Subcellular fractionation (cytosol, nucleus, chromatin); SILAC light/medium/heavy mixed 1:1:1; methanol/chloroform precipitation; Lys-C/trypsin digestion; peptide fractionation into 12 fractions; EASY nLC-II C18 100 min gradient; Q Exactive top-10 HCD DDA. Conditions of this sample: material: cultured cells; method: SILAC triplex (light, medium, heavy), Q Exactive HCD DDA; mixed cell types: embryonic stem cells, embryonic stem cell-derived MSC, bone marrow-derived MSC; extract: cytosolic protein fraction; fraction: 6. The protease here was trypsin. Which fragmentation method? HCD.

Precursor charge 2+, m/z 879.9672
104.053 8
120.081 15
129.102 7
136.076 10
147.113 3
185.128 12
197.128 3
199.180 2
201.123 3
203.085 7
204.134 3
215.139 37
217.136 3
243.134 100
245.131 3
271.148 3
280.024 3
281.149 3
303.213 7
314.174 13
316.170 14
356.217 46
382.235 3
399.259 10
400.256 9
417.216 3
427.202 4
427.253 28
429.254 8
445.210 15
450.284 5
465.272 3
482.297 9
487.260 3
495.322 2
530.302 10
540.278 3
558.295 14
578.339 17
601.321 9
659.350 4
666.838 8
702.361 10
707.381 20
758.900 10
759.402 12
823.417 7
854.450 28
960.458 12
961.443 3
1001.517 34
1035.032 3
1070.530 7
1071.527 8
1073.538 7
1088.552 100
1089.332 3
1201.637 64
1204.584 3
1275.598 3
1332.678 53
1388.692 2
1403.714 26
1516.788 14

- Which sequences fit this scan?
  1. LELAMLSFFEQFRK (prob. 0.99)

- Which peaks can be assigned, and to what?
  y1 = 147.11; y2 = 303.21; y3 = 450.28; y4 = 578.34; y5 = 707.38; y6 = 854.45; y7 = 1001.52; y8 = 1088.55; y9 = 1201.64; y9(2+) = 601.32; y10 = 1332.68; y10(2+) = 666.84; y11 = 1403.71; y11(2+) = 702.36; y12 = 1516.79; y12(2+) = 758.90; y13(2+) = 823.42; b2 = 243.13; b3 = 356.22; b4 = 427.25; b5 = 558.30; y1-H2O = 129.10; y8-H2O = 1070.53; y8-NH3 = 1071.53; b5-H2O = 540.28; a2 = 215.14; a4 = 399.26; a5 = 530.30; internal-LA = 185.13; internal-LS = 201.12; internal-AM = 203.09; internal-ML-CO = 217.14; internal-ML = 245.13; internal-LAM = 316.17; internal-LAML = 429.25; internal-ELAM = 445.21; immonium M = 104.05; immonium F = 120.08; y12(2+) iso1 = 759.40

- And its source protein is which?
  Exportin-7 (XPO7, Q9UIA9), residues 546 to 559.